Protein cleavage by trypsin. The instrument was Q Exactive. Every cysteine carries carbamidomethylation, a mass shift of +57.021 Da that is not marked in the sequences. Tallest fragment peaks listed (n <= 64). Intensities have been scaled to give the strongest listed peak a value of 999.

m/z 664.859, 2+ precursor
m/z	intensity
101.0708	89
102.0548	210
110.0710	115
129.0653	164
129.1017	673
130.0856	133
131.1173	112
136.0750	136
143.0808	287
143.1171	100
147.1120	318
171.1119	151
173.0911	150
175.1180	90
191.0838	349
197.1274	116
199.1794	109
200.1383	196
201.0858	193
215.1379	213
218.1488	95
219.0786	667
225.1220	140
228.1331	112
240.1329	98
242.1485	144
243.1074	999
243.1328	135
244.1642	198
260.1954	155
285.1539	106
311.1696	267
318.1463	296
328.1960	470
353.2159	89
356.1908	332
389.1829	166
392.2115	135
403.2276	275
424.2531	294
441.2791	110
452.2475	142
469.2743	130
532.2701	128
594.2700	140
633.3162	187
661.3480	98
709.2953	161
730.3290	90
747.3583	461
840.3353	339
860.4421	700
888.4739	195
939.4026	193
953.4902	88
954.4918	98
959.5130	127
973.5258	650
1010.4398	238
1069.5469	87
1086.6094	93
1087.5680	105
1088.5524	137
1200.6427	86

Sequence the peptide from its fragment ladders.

From precursor m/z 664.859 and charge 2+, the neutral mass comes to 1327.703 Da.

y ions, from the C-terminus, starting at water plus a proton (19.018):
y1 147.1120: +128.0942 = K
y2 218.1488: +71.0368 = A
y4 403.2276: +185.0788 = a mass that would fit A + N, or G + Q
y5 532.2701: +129.0425 = E
y6 633.3162: +101.0461 = T
y7 747.3583: +114.0421 = N
y8 860.4421: +113.0838 = L/I
y9 973.5258: +113.0837 = L/I
y10 1086.6094: +113.0836 = L/I
y11 1200.6427: +114.0333 = N
Spacing between the final y ion and MH+: 128.07 = a mass that would fit Q, or A + G

In the b series, reading runs from the N-terminus and begins at a proton (1.007):
b ion 129.0653: +128.0580 = a mass that would fit Q, or A + G
b ion 243.1074: +114.0421 = N
b ion 356.1908: +113.0834 = L/I
b ion 469.2743: +113.0835 = L/I

These steps get as far as (128.0580 Da)NLLLNTE(185.0788 Da)AK, leaving the gaps open. L = Leu or Ile.

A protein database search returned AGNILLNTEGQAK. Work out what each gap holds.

128.0580: AG, 128.059 by calculation
185.0788: GQ, 185.080 by calculation
Peptide mass: 1327.710 Da (calculated).

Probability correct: 99%
Identified fragments: b3 = 243.1074 | y8 = 860.4421 | y1-H2O = 129.1017 | y9 = 973.5258 | y3-H2O = 328.1960 | y7 = 747.3583 | b4 = 356.1908 | y1 = 147.1120 | y4 = 403.2276 | Imm-E = 102.0548 | y2-H2O = 200.1383 | y6 = 633.3162 | b2 = 129.0653 | b5-NH3 = 452.2475 | y1-NH3 = 130.0856 | b5 = 469.2743 | y5 = 532.2701 | a5 = 441.2791 | int(GNI) = 285.1539 | y2 = 218.1488 | y10 = 1086.6094 | y7-NH3 = 730.3290 | a2 = 101.0708 | y11 = 1200.6427